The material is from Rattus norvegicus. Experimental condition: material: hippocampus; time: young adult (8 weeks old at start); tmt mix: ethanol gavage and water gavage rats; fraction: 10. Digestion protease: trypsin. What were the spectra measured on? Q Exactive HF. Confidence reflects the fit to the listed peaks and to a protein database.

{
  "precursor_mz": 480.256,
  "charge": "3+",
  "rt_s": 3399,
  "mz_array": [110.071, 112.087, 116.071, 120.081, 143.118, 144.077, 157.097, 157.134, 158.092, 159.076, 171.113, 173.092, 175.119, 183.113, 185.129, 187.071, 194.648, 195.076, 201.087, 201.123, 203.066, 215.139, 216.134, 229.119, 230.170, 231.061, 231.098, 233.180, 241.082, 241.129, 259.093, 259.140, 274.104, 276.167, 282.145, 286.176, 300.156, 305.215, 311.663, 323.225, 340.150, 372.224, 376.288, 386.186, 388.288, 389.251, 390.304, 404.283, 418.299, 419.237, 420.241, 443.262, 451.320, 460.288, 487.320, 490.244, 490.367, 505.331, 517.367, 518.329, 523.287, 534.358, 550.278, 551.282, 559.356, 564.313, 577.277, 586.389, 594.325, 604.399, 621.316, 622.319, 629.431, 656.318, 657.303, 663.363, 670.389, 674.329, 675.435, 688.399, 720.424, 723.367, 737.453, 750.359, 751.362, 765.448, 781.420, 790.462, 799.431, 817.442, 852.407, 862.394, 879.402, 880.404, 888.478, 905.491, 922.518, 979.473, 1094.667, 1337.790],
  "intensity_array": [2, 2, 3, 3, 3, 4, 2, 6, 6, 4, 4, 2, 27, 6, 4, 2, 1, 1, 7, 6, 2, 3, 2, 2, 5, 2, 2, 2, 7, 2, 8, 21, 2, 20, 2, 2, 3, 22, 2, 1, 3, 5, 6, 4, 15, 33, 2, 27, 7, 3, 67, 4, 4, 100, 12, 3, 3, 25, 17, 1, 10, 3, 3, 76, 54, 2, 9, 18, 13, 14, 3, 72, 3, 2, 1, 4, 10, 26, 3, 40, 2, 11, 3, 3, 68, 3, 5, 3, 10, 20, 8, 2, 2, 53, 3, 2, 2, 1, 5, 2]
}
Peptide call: (tmtpro)-DMAEEVAITR
Conf.: 99%
PTMs: a TMTpro tag on the N-terminus
Formula: C54[13C]7H104N14[15N]2O21S
Theoretical neutral mass: 1437.7458 Da
Explained intensity: 73%
Measured neutral mass: 1437.746 Da
Fragment ions: 460.288 = y4 | 551.282 = b2 | 622.319 = b3 | 751.362 = b4 | 420.241 = b1 | 559.356 = y5 | 880.404 = b5 | 688.399 = y6 | 389.251 = y3 | 175.119 = y1 | 305.215 = cleaved tag | 259.140 = y2-NH3 | 276.167 = y2 | 817.442 = y7 | 594.325 = a3 | 723.367 = a4 | 670.389 = y6-H2O | 799.431 = y7-H2O | 523.287 = a2 | 852.407 = a5 | 259.093 = int. EE | 241.082 = int. EE-H2O | 201.087 = int. AE | 157.134 = int. AI-CO | 158.092 = y1-NH3 | 201.123 = int. EV-CO | 372.224 = y3-NH3 | 443.262 = y4-NH3 | 185.129 = int. AI | 171.113 = int. VA | 888.478 = y8 | 143.118 = int. VA-CO | 300.156 = int. EVA | 215.139 = int. IT | 231.098 = int. EE-CO | 173.092 = int. AE-CO | 229.119 = int. EV | 862.394 = b5-H2O | 112.087 = R-NH3 immonium | 282.145 = int. EVA-H2O | 286.176 = int. AIT | 979.473 = b6